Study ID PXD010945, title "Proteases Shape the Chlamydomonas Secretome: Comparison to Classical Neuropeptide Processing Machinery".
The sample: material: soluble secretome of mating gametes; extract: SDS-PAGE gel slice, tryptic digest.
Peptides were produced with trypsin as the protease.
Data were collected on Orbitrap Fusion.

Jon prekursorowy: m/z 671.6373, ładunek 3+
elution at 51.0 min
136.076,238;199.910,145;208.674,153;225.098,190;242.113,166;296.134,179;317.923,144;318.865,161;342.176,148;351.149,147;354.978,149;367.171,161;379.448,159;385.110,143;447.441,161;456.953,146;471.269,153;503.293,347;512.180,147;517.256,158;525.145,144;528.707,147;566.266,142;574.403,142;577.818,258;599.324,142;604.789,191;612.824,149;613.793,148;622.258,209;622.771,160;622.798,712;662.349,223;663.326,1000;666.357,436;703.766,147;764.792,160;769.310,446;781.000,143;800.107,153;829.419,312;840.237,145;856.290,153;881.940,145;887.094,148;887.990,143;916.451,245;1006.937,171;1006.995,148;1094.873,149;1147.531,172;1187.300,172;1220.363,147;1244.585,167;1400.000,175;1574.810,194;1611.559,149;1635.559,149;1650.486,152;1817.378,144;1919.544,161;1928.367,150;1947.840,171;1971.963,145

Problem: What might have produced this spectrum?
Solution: SHAADSAEPGSSSYYNTLR
Conf.: almost certain

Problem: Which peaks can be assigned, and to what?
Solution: 136.076: imm. Y, 225.098: b2, 242.113: internal PGS, 296.134: b3, 367.171: b4, 503.293: y4, 613.793: y11-H2O^2+, 622.258: b7-H2O, 622.798: y11^2+, 666.357: y5, 769.310: b8, 829.419: y6, 916.451: y7, 1147.531: y10, 1244.585: y11

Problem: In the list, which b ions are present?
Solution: b2, b3, b4 and b8.

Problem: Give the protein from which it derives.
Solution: Uncharacterized protein (CHLRE_12g515700v5, A0A2K3D3S9), residues 487 to 505.